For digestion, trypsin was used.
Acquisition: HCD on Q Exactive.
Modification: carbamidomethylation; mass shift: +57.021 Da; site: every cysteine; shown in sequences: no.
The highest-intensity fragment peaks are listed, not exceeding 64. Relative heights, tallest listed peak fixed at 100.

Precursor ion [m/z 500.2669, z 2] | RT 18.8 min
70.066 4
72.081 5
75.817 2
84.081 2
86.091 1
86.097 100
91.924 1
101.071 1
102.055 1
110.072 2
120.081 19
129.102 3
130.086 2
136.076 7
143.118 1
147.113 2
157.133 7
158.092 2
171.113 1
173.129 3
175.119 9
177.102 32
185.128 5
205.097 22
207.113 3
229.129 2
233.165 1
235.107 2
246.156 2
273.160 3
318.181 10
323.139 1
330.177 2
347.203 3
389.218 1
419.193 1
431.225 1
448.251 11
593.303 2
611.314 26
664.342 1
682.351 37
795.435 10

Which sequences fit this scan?
  GFIAYTTAR: 99%

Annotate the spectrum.
86.097 = imm. L/I | 682.351 = y6 | 177.102 = a2 | 611.314 = y5 | 205.097 = b2 | 120.081 = imm. F | 448.251 = y4 | 318.181 = b3 | 795.435 = y7 | 175.119 = y1 | 157.133 = internal-IA-CO | 136.076 = imm. Y | 185.128 = internal-IA | 347.203 = y3 | 207.113 = internal-AY-CO | 229.129 = y2-NH3 | 330.177 = y3-NH3 | 246.156 = y2 | 158.092 = y1-NH3 | 235.107 = internal-AY | 593.303 = y5-H2O | 389.218 = b4 | 664.342 = y6-H2O | 431.225 = y4-NH3